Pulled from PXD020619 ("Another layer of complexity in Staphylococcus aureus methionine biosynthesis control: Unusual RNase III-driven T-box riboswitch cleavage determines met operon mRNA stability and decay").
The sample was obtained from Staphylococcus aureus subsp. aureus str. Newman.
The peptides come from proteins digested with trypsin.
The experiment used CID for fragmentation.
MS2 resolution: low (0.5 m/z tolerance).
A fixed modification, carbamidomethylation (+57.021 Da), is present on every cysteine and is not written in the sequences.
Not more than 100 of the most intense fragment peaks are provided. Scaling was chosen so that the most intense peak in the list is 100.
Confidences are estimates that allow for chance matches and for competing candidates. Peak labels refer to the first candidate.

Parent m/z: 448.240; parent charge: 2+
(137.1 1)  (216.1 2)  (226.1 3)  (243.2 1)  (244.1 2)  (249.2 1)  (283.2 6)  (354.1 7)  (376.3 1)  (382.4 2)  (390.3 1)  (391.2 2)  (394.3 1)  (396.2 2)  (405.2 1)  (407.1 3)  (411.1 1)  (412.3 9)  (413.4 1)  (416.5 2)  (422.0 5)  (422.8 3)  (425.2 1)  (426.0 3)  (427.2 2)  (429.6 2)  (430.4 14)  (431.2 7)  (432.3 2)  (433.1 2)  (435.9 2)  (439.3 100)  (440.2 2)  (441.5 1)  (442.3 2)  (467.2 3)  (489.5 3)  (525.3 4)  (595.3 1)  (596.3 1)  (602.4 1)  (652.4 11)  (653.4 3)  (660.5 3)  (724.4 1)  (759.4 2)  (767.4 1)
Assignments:
- y3, 283.2
- y4, 412.3
- y5, 525.3
- b3-NH3, 354.1
- b4-NH3, 467.2
- b6-H2O, 652.4
- p-H2O++, 439.3
- y4 isotope, 413.4
Suggested sequence: QNQIEGAK[Label:13C(6)15N(2)]
Est. probability: 0.99
Modified residues: a heavy SILAC label on K8
Elemental formula: C30[13C]6H62N10[15N]2O14
Calculated mass: 894.4650 Da
Share of listed intensity explained: 61%
Bonds covered: 3 of 7
From protein: Orotate phosphoribosyltransferase (pyrE, P65916)
Location: 103-110
Measured neutral mass: 894.465 Da
Stretches of unproven order: Q1-Q3, G6-K8